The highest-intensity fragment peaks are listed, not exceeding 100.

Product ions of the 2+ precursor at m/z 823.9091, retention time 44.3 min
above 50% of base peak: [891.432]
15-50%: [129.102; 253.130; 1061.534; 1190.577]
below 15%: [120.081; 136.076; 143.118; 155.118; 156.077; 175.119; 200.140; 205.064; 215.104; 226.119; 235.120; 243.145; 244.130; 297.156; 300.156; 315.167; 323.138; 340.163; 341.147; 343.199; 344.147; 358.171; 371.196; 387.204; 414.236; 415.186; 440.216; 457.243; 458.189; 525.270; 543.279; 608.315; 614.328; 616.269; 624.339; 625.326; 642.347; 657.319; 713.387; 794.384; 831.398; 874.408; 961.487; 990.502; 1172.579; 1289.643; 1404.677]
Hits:
#1 [Carbamyl]-AKDVEAVPGEGFQTR, 0.85
#2 other, 0.15
PTMs: carbamylation on the N-terminus
Formula: C70H111N21O25
Theoretical neutral mass: 1645.8060 Da
Bonds covered: 9 of 14
Measured neutral mass: 1645.804 Da
Order taken from the database: A1-K2, G9-E10, G11-T14
Peaks accounted for:
891.432,y8
1190.577,y11
1061.534,y10
990.502,y9
358.171,b3
608.315,y5
1404.677,y13
1289.643,y12
243.145,b2
175.119,y1
341.147,b3-17
874.408,y8-17
340.163,b3-18
226.119,b2-17
244.130,KD internal
457.243,b4
794.384,y7
343.199,KDV internal
1172.579,y11-18
300.156,VEA internal
215.104,DV internal
344.147,DVE internal
120.081,imm(F)
657.319,b6
440.216,b4-17
616.269,PGEGFQ internal
387.204,y3-17

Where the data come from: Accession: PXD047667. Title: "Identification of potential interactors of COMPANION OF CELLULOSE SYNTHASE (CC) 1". The origin of the sample is Arabidopsis thaliana. Experimental condition: material: seedlings; time: 10 days growth; medium: liquid half-strength Murashige and Skoog with 1% sucrose; extract: microsomal fraction, anti-GFP immunoprecipitation. Proteolytic enzyme: trypsin. Data were collected with HCD fragmentation on Q Exactive HF.